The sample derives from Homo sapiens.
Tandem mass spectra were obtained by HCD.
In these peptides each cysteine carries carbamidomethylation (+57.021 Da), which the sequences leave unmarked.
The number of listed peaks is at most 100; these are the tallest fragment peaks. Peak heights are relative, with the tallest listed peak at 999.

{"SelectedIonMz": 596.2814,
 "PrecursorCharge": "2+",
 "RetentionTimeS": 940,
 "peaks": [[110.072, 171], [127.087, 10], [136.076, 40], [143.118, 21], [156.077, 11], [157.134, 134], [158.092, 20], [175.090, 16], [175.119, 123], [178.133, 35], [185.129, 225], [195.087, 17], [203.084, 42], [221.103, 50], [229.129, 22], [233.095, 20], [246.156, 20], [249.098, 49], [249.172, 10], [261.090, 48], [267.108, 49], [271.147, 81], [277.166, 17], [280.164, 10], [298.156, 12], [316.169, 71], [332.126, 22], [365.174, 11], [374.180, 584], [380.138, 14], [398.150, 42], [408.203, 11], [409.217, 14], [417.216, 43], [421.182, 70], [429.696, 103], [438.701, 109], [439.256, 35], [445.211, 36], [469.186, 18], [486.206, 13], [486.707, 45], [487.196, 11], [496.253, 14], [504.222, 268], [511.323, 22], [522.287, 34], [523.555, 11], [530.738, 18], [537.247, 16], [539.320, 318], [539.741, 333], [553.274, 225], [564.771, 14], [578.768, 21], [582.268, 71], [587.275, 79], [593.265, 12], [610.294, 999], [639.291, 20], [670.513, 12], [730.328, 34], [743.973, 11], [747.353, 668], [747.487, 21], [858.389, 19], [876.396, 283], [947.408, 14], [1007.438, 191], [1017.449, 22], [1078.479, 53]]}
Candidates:
- LAMEHGGSYAR, 0.99
PTMs: none
Molecular formula: C50H78N16O16S
Monoisotopic mass: 1190.5502 Da
Intensity explained: 85%
Protein's organism: Homo sapiens
Annotation: 110.072 = immonium H, 136.076 = immonium Y, 157.134 = a2, 158.092 = y1-NH3, 175.090 = internal AM-CO, 175.119 = y1, 185.129 = b2, 195.087 = internal HG, 203.084 = internal AM, 229.129 = y2-NH3, 233.095 = internal ME-CO, 246.156 = y2, 249.098 = internal EH-H2O, 261.090 = internal ME, 267.108 = internal EH, 298.156 = b3-H2O, 316.169 = b3, 332.126 = internal AME, 365.174 = y7-H2O 2+, 374.180 = y7 2+, 380.138 = internal MEH-H2O, 398.150 = internal MEH, 409.217 = y3, 417.216 = a4, 429.696 = y8-H2O 2+, 438.701 = y8 2+, 445.211 = b4, 469.186 = internal AMEH, 496.253 = y4, 504.222 = y9 2+, 530.738 = y10-H2O 2+, 539.741 = y10 2+, 553.274 = y5, 582.268 = b5, 587.275 = precursor-H2O 2+, 593.265 = y6-NH3, 610.294 = y6, 639.291 = b6, 730.328 = y7-NH3, 747.353 = y7, 858.389 = y8-H2O, 876.396 = y8, 1007.438 = y9, 1017.449 = b10, 1078.479 = y10